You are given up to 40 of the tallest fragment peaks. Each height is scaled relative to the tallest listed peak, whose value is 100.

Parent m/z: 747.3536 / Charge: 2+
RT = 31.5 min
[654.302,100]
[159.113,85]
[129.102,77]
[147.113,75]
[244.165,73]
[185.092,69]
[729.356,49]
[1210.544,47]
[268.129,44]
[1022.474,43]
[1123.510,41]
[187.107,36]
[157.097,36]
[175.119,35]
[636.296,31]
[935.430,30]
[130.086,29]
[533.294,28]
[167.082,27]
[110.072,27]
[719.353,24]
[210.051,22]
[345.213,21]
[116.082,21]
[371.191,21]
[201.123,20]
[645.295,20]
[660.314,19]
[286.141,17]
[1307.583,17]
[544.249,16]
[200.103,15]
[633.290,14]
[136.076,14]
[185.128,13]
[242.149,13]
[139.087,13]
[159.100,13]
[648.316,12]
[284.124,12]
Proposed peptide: SVPSTSSEADSTTPK (99%)
Mods: none; Intensity explained: 74%; Backbone bonds with an ion: 11 of 14; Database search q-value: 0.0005; Species: Caenorhabditis elegans; Order not fixed by the main ion series: S1-V2, S7-E8, S11-T12
Assigned peaks: 654.302 = y13++, 159.113 = a2, 129.102 = y1-H2O, 147.113 = y1, 244.165 = y2, 185.092 = int(PS), 1210.544 = y12, 268.129 = int(PST-H2O), 1022.474 = y10, 1123.510 = y11, 187.107 = b2, 157.097 = int(PS-CO), 935.430 = y9, 130.086 = y1-NH3, 533.294 = y5, 167.082 = int(PS-H2O), 719.353 = y7, 345.213 = y3, 371.191 = b4, 645.295 = y13-H2O++, 286.141 = int(PST), 1307.583 = y13, 648.316 = y6

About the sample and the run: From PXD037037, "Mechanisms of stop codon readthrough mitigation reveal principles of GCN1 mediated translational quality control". The study covers Caenorhabditis elegans and Homo sapiens. The proteins had been digested by trypsin. The fragmentation method was HCD, and the measurements were made on Q Exactive HF.